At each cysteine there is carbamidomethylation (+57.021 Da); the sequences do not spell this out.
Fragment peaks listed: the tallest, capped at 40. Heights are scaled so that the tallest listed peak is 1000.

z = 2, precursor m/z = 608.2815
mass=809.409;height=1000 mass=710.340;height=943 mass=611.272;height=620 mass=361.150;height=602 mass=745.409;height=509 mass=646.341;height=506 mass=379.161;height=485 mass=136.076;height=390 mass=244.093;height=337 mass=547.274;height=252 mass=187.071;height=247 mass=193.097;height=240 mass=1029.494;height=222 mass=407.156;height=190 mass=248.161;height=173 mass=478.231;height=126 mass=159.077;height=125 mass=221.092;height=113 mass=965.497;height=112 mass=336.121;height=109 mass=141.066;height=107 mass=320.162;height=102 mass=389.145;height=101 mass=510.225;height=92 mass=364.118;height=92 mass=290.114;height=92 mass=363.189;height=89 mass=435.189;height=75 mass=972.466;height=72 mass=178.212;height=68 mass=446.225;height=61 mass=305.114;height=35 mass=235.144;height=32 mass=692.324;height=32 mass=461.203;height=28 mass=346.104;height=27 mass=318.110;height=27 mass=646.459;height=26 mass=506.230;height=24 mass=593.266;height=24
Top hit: ADGYVVTM[+15.9949]DTK
Conf.: 99%
Mods: oxidation on M8 | Mass error: -0.4 ppm | Bonds covered: 8 of 10 | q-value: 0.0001 | Source protein: Probable glutamine--tRNA ligase (LOC113508384, A0A7E5X451) | Location: 247-257 | Organism: Trichoplusia ni | Order not fixed by the main ion series: A1-D2, T10-K11
Peak identities:
mass=809.409;height=1000 [y7] mass=710.340;height=943 [y6] mass=611.272;height=620 [y5] mass=361.150;height=602 [unassigned] mass=745.409;height=509 [y7-CH4SO] mass=646.341;height=506 [y6-CH4SO] mass=379.161;height=485 [a4] mass=136.076;height=390 [immonium Y] mass=244.093;height=337 [b3] mass=547.274;height=252 [y5-CH4SO] mass=187.071;height=247 [b2] mass=193.097;height=240 [internal-GY-CO] mass=1029.494;height=222 [y9] mass=407.156;height=190 [b4] mass=248.161;height=173 [y2] mass=478.231;height=126 [y8-NH3++] mass=159.077;height=125 [a2] mass=221.092;height=113 [internal-GY] mass=965.497;height=112 [y9-CH4SO] mass=336.121;height=109 [internal-DGY] mass=141.066;height=107 [unassigned] mass=320.162;height=102 [internal-GYV] mass=389.145;height=101 [b4-H2O] mass=510.225;height=92 [y4] mass=364.118;height=92 [internal-TM[+15.9949]D] mass=290.114;height=92 [unassigned] mass=363.189;height=89 [y3] mass=435.189;height=75 [internal-DGYV] mass=972.466;height=72 [y8] mass=178.212;height=68 [unassigned] mass=446.225;height=61 [y4-CH4SO] mass=305.114;height=35 [unassigned] mass=235.144;height=32 [unassigned] mass=692.324;height=32 [y6-H2O] mass=461.203;height=28 [unassigned] mass=346.104;height=27 [internal-TM[+15.9949]D-H2O] mass=318.110;height=27 [unassigned] mass=646.459;height=26 [unassigned] mass=506.230;height=24 [b5] mass=593.266;height=24 [y5-H2O]

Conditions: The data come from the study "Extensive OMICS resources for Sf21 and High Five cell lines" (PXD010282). Species in the dataset: Spodoptera frugiperda and Trichoplusia ni. Sample conditions: strain: High Five; material: cells; extract: tryptic peptides, high pH reversed-phase prefractionated; method: MaxQuant Andromeda peak list, HCD FTMS. Digestion: trypsin. Peaks come from MaxQuant's processed lists, in which most multiply charged fragments are given as 1+.